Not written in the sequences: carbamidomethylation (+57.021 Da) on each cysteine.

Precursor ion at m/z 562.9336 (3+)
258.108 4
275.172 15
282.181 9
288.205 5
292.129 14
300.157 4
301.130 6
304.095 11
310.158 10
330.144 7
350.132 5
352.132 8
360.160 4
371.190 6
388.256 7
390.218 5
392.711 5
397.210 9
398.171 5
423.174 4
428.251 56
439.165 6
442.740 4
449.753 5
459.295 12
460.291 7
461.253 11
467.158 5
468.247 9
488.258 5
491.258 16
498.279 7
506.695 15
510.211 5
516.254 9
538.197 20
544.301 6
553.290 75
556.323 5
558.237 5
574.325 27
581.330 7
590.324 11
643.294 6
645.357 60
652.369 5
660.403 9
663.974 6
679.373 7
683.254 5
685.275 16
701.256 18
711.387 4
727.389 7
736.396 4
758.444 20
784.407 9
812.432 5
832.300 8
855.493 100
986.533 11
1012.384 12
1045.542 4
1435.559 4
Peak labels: y3 = 275.172; y4 = 388.256; y5 = 459.295; y6 = 574.325; y7 = 645.357; y8 = 758.444; y9 = 855.493; y9++ = 428.251; y10 = 986.533; b3 = 304.095; b4 = 467.158; b5 = 538.197; b6 = 701.256; b7 = 832.300; b6-H2O = 683.254; a4 = 439.165; int(ADA) = 258.108; int(PIA) = 282.181; int(GYA) = 292.129; int(IAD) = 300.157; int(MGY) = 352.132; int(IADA) = 371.190; int(PIAD) = 397.210; int(YAY) = 398.171; int(PIADA) = 468.247; int(PIADAL) = 581.330
Peptide: DMGYAYMPIADALAGK - high, 99%
PTMs: none
Monoisotopic mass: 1685.7793 Da
Observed mass: 1685.779 Da
Order not fixed by the main ion series: D1-G3, A14-K16

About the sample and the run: Sample source (organism): Myxococcus xanthus. The study asks how the diguanylate cyclase DmxA is recruited to the cell division site in Myxococcus xanthus and how its cytokinesis-timed c-di-GMP burst yields phenotypically similar daughter cells. Proximity labelling with miniTurbo-tagged baits (DmxA, FtsK) versus an sfGFP-miniTurbo control was used in cephalexin-treated cells to find divisome partners. Sample details: material: cells; treatment: biotin 100 µM and cephalexin 35 µg/ml; time: 4 h; medium: 1% CTT liquid medium; extract: streptavidin enrichment of biotinylated proteins, on-bead tryptic digest. Protease for the digest: trypsin. Instrument: Orbitrap Exploris 480 (fragmentation by HCD).